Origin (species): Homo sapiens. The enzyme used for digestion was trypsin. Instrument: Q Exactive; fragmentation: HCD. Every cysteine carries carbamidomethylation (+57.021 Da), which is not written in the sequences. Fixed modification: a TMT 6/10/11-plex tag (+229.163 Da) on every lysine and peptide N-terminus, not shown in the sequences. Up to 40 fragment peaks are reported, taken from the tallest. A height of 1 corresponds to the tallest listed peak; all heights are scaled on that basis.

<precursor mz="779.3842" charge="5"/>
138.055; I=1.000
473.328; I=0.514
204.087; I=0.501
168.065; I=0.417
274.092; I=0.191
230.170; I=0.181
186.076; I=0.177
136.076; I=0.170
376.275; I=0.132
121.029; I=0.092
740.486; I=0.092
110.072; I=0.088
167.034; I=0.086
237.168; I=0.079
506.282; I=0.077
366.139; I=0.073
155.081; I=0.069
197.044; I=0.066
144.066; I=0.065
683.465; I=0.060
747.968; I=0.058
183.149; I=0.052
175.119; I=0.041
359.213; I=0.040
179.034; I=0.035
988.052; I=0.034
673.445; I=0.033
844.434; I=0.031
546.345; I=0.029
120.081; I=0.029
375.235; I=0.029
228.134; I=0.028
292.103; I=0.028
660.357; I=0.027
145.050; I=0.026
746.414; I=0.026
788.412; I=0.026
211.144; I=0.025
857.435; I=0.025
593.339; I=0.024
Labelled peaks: no assignments
Top candidate: unassigned